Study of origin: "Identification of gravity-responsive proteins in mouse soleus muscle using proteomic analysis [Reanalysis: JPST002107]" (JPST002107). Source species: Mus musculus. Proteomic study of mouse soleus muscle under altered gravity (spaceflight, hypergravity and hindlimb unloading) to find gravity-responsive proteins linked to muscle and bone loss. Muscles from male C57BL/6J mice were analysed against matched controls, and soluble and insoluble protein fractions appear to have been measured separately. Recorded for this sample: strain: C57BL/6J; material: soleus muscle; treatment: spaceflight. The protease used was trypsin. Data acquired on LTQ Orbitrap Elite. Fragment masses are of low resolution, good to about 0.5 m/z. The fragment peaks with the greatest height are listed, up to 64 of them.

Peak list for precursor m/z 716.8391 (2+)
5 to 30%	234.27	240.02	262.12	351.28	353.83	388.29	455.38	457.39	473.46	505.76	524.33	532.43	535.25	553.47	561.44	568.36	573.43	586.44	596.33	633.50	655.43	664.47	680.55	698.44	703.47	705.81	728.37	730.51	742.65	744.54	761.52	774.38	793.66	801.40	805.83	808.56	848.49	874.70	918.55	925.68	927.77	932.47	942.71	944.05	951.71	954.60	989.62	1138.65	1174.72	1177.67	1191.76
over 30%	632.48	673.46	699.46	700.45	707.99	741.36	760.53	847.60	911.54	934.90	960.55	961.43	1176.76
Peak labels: y5 at 561.44, y6 at 632.48, y7 at 703.47, y8 at 760.53, y9 at 847.60, y10 at 960.55, y12 at 1176.76, b4 at 473.46, b5 at 586.44, b6 at 673.46, b7 at 730.51, b8 at 801.40, b4-H2O at 455.38, b5-H2O at 568.36, b6-H2O at 655.43, precursor-H2O 2+ at 707.99, y6 M+1 at 633.50, y8 M+1 at 761.52, y9 M+1 at 848.49, y12 M+1 at 1177.67
Best match: (cam)-AQSELSGAADEAAR
Confidence: 55%
Close rivals: AQSE(cam)LSGAADEAAR, probability 10%; another sequence or form, probability 35%
Neutral mass: 1431.664 Da